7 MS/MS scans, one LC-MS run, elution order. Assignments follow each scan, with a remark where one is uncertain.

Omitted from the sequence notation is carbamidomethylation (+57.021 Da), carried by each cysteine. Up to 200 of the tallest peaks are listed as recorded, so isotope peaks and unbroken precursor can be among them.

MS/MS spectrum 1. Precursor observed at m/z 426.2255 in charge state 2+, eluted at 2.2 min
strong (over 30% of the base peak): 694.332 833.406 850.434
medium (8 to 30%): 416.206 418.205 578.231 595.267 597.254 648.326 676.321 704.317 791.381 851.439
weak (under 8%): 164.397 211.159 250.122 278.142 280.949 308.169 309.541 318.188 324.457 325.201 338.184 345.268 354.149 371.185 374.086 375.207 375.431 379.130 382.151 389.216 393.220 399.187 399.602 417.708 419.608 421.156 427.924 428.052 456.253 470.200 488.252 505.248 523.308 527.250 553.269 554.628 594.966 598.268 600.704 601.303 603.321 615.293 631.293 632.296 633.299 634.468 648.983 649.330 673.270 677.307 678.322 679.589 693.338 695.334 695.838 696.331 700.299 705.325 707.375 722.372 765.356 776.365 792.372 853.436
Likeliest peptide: unknown
Precursor neutral mass: 850.436 Da

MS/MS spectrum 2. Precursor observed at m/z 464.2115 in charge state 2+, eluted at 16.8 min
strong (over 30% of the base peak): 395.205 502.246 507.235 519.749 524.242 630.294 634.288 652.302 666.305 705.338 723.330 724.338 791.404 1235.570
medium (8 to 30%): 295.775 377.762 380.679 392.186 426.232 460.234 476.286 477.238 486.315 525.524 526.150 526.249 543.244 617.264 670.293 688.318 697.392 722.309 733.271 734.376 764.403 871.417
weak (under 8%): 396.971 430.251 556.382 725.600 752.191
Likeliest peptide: GFAQEGYR, probability 70%
Precursor neutral mass: 926.408 Da
Annotation: y3 (395.205); y4 (524.242); y5-H2O (634.288); y5 (652.302); y6-H2O (705.338); y6 (723.330); y6 isotope (724.338)

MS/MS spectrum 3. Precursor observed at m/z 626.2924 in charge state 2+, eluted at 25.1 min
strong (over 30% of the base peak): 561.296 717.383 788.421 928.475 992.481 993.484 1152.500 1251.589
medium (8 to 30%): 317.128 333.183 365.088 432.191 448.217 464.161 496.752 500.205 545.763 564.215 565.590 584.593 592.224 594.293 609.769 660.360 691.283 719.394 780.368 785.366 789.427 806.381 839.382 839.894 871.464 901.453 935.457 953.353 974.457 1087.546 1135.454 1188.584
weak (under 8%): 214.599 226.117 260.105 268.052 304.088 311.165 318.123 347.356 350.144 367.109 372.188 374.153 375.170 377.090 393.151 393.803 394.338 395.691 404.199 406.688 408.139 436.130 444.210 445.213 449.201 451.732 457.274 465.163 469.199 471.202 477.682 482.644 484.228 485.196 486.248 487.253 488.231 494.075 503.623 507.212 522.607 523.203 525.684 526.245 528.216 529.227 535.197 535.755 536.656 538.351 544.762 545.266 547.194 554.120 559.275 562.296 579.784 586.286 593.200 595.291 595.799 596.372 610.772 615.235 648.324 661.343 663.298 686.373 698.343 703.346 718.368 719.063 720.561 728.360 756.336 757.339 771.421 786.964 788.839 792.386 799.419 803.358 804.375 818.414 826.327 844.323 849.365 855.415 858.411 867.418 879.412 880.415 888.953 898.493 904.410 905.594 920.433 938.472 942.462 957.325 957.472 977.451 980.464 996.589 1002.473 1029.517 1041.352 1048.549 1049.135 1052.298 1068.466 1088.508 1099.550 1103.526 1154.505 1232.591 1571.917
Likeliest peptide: unidentified
Precursor neutral mass: 1250.570 Da

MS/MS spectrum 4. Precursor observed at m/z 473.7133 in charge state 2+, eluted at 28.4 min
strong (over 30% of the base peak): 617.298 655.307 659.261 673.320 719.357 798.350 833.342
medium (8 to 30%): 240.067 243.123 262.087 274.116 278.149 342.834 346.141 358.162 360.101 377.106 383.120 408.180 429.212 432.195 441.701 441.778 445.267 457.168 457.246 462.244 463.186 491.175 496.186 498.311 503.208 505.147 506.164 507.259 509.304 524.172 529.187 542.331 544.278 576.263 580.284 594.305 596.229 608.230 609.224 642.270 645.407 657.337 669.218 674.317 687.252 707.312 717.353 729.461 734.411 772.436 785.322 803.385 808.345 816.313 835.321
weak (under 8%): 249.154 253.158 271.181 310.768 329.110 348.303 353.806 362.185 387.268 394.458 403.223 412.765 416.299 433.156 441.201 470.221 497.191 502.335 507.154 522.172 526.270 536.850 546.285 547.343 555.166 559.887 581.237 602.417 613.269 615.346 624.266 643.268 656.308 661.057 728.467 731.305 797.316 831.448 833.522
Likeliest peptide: LCESFYK, probability 70%
Precursor neutral mass: 945.412 Da
Annotation: y6-H2O++ (408.180); y3 (457.246); y4-H2O (526.270); y4 (544.278); y5-H2O (655.307); y5-H2O isotope (656.308); y5 (673.320); y5 isotope (674.317); y6-NH3 (816.313); y6 (833.342)

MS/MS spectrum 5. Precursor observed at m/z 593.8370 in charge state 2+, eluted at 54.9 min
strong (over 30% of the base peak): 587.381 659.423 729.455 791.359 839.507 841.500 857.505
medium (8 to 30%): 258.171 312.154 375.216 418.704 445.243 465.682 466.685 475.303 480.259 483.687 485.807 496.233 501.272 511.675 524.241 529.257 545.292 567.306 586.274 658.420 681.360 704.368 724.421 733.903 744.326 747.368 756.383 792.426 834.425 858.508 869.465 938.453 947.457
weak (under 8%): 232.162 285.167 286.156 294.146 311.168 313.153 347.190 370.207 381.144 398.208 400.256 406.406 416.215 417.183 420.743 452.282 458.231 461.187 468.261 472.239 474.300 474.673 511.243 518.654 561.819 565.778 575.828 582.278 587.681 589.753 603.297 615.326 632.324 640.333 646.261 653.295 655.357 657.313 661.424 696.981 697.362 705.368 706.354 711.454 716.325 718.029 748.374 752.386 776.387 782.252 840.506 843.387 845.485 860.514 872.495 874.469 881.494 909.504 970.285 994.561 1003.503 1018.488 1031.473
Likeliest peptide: ESIQAALTVVR, probability 95%
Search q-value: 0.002
Precursor neutral mass: 1185.659 Da
Annotation: b3-H2O (312.154); y8-NH3++ (420.743); y4 (474.300); y9++ (485.807); b5-H2O (511.243); b5 (529.257); b6-H2O (582.278); y5 (587.381); y6 (658.420); y7-H2O (711.454); y7 (729.455); y8-H2O (839.507); y8-H2O isotope (840.506); y8 (857.505); y8 isotope (858.508); b10-H2O (994.561)

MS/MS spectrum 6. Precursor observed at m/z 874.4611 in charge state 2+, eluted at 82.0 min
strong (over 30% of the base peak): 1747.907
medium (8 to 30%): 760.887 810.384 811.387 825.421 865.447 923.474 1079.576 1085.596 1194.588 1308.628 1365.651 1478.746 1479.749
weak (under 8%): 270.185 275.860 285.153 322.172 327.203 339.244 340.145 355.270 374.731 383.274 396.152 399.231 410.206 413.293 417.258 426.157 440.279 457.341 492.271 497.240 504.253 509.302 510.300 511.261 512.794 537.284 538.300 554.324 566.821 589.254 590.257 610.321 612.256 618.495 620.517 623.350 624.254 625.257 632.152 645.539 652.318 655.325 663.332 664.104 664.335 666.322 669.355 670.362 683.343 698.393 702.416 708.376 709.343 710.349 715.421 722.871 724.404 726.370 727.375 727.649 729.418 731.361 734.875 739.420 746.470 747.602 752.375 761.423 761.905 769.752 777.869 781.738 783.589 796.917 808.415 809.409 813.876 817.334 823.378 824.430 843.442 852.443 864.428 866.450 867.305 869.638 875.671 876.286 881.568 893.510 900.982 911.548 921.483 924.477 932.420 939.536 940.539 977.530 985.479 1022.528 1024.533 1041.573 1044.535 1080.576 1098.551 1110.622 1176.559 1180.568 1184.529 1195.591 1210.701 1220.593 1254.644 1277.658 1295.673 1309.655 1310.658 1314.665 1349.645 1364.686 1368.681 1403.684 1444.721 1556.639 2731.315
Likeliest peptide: unassigned
Precursor neutral mass: 1746.908 Da

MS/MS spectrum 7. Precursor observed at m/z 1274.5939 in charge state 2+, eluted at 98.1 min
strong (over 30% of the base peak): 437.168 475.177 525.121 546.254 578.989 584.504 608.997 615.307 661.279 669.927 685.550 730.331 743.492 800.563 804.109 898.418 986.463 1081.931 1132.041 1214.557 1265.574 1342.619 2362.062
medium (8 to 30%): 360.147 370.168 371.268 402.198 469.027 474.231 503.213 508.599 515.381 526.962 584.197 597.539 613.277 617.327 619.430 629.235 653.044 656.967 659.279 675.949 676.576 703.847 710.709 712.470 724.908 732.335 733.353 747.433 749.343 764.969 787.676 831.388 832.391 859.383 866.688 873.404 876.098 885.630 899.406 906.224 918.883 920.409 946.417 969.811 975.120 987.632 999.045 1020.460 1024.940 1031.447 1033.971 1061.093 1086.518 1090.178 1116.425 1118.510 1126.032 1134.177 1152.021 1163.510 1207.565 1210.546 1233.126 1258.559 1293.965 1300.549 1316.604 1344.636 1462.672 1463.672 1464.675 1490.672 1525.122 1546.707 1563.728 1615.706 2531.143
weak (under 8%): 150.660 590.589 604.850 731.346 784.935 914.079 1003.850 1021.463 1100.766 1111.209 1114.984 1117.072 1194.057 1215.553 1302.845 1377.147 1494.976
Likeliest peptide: unidentified
Precursor neutral mass: 2547.173 Da

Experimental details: The proteins had been digested by trypsin. The mass spectrometer used for acquisition was timsTOF Pro.